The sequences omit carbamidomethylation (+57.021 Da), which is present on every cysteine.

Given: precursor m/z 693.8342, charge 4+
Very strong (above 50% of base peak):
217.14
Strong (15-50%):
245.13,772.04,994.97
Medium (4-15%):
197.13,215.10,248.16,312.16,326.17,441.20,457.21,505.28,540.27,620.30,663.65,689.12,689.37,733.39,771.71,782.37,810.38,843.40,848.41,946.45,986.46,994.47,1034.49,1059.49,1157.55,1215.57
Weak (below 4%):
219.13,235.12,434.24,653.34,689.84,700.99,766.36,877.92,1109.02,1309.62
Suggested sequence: MIVDPVEPHGEMKFQWDLN(+0.98)AWTK (almost certain)
PTMs: deamidation on N19; Elemental formula: C127H186N30O36S2; Calculated mass: 2771.3087 Da; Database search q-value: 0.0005; Source protein: Transcription intermediary factor 1-beta (TRIM28, Q13263); Position in protein: 378-400; Residues the ladder does not order: M1-I2, G10-K13, F14-Q15, T22-K23
Peaks accounted for: 197.13 (internal PV) | 215.10 (internal VD) | 217.14 (a2) | 235.12 (internal PH) | 245.13 (b2) | 248.16 (y2) | 312.16 (internal VDP) | 326.17 (internal PVE) | 434.24 (y3) | 441.20 (internal DPVE) | 505.28 (y4) | 620.30 (y5) | 663.65 (y16^3) | 733.39 (y6) | 772.04 (y19^3) | 810.38 (y20^3) | 843.40 (y21^3) | 848.41 (y7) | 877.92 (y14^2) | 946.45 (y15^2) | 986.46 (y16-NH3^2) | 994.97 (y16^2) | 1034.49 (y8) | 1059.49 (y17^2) | 1109.02 (y18^2) | 1157.55 (y19^2) | 1309.62 (y10)

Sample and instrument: Sample organism: Homo sapiens. The proteins underwent trypsin digestion. MS2 spectra: HCD, acquired on Q Exactive.